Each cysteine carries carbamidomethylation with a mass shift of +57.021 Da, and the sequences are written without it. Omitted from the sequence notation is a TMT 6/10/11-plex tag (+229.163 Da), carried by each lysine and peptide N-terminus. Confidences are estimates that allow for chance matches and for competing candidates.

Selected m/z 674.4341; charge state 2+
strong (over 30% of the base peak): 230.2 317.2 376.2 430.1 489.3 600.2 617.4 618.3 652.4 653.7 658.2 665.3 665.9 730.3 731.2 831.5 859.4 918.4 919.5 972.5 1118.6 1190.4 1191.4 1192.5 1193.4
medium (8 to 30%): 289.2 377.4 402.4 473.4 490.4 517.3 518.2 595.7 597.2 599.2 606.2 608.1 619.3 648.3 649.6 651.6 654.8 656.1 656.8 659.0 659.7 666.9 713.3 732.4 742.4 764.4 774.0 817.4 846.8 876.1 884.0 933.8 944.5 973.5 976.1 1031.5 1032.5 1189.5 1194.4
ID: SISTIQLK (confidence 99%)
PTMs: only the fixed ones | Chemical formula: C55[13C]8H112N12[15N]2O17 | Mass error: -0.2 ppm | Protein's organism: Mus musculus | Neutral mass: 1346.854 Da | Residues the ladder does not order: none
Peak labels: 289.2 = a1 | 317.2 = b1 | 376.2 = y1 | 377.4 = y1 13C | 430.1 = b2 | 489.3 = y2 or a3 | 517.3 = b3 | 518.2 = b3 13C | 617.4 = y3 | 665.3 = p-H2O^2+ | 713.3 = b5-H2O or y4-NH3 | 730.3 = y4 | 731.2 = b5 | 732.4 = b5 13C | 831.5 = y5 | 859.4 = b6 | 918.4 = y6 | 919.5 = y6 13C | 944.5 = a7 | 972.5 = b7 | 973.5 = b7 13C | 1031.5 = y7 | 1032.5 = y7 13C

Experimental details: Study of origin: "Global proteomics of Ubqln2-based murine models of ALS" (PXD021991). Species in the dataset: Homo sapiens and Mus musculus. Recorded for this sample: material: hippocampus; tmt channels: Ubqln2 knockout and wild type littermates mixed; method: TMT10-plex SPS-MS3, Orbitrap Fusion; fraction: 5. Proteolytic enzyme: trypsin. How were the ions fragmented? By CID. The fragment scans are low resolution (about ±0.5 m/z).